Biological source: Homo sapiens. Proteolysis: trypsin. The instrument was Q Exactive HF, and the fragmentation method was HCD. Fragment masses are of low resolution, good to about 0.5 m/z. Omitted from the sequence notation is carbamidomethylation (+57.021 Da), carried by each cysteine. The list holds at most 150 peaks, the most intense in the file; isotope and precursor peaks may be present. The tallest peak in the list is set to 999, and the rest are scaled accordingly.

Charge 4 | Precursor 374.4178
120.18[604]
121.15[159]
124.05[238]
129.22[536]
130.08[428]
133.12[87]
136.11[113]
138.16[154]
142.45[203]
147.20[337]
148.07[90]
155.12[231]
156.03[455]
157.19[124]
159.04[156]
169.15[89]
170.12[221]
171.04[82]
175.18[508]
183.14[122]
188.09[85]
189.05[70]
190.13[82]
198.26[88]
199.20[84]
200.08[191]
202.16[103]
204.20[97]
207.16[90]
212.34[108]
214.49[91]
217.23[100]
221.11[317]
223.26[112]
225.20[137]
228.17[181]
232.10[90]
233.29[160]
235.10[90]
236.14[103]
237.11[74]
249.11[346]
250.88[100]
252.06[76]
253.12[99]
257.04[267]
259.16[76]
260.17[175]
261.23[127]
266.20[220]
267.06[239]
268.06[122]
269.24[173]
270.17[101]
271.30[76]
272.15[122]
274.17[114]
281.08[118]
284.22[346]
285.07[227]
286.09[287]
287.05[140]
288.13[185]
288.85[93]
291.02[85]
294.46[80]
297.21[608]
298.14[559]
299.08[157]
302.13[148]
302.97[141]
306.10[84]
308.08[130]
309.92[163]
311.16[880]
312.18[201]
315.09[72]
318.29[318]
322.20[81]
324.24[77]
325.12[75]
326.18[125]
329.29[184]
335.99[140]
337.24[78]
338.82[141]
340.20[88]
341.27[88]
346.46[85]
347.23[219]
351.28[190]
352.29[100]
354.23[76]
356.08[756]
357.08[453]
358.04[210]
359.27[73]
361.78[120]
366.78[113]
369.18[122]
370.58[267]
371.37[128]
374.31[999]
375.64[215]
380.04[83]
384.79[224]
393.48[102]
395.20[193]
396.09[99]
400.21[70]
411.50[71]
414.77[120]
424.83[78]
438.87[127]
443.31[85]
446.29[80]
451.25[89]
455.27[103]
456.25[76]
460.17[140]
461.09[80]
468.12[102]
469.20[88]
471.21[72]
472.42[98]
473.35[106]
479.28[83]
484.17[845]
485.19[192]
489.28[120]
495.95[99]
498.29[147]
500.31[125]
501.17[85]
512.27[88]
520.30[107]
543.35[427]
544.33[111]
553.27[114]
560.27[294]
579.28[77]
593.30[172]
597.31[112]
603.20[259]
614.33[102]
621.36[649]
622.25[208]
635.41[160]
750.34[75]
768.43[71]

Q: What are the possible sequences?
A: HCADHFLNSEHK, very high, 99%

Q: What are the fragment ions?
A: 120.18 (immonium F), 147.20 (y1), 257.04 (b6³⁺), 284.22 (y2), 311.16 (b5²⁺), 369.18 (b3), 384.79 (b6²⁺), 400.21 (y10³⁺), 484.17 (b4), 485.19 (b4 13C), 500.31 (y4), 614.33 (y5), 621.36 (b5), 622.25 (b5 13C)

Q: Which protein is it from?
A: Serine/threonine-protein kinase mTOR (MTOR, P42345), residues 605 to 616.

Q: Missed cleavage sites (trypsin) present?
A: Count: 0.

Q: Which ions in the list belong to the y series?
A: y1, y2, y4, y5 and y10.